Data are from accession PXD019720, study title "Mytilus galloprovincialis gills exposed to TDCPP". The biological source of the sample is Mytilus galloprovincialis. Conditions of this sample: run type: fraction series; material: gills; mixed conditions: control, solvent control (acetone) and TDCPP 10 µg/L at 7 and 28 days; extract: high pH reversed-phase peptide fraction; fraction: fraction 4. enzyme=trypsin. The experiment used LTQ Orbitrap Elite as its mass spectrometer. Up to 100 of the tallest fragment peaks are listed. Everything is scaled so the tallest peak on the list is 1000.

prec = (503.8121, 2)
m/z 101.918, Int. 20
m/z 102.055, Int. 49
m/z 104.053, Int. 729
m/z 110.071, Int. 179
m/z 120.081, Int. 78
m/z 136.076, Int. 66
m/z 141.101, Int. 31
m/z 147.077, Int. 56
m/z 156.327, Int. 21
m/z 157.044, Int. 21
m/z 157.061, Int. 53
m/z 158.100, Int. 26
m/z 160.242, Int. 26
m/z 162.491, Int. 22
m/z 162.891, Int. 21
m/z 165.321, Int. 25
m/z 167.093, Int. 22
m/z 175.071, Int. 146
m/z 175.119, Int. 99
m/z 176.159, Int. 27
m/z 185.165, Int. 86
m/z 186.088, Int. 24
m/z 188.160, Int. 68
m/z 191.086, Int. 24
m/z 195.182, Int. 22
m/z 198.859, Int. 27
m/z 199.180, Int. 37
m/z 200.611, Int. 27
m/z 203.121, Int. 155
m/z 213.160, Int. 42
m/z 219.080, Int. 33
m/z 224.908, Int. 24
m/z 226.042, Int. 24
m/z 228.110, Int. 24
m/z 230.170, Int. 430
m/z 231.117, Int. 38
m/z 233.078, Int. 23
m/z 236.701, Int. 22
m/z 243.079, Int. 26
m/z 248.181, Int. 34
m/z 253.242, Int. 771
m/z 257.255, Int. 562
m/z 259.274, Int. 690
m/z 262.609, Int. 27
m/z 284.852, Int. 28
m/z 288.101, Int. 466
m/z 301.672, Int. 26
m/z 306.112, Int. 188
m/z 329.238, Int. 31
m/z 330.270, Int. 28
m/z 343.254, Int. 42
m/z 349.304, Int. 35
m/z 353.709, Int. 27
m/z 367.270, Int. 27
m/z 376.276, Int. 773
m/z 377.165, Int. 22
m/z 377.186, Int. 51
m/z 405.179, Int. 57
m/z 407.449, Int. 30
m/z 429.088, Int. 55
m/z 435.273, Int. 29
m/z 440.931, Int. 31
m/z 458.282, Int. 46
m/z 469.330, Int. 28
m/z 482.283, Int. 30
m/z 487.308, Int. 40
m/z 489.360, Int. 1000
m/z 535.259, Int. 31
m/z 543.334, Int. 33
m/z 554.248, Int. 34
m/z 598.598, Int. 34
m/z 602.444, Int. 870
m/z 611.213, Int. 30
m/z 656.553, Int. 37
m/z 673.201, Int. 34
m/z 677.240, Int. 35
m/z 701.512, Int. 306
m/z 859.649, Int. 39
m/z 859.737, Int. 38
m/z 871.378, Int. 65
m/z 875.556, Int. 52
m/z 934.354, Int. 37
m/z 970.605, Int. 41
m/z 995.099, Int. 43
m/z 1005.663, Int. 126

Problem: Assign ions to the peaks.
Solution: y1 +K(+229.16) 376.276; y2 +I 489.360; y3 +I 602.444; y4 +V 701.512; b2 +SS 175.071; b3 +M 306.112; b4 +V 405.179; b2-H2O 157.061; b3-H2O 288.101; a2 147.077; a4 377.186; int. VI-CO 185.165; int. SM-CO 191.086; int. MV-CO 203.121; int. VI 213.160; int. SM 219.080; int. MV 231.117; M immonium 104.053; whole tag 230.170

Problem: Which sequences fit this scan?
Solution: SSMVIIK(+229.16) (95%)

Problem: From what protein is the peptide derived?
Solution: Uncharacterized protein (MGAL_10B061575, A0A8B6EA84), residues 108 to 114.

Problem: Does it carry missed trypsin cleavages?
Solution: No, none.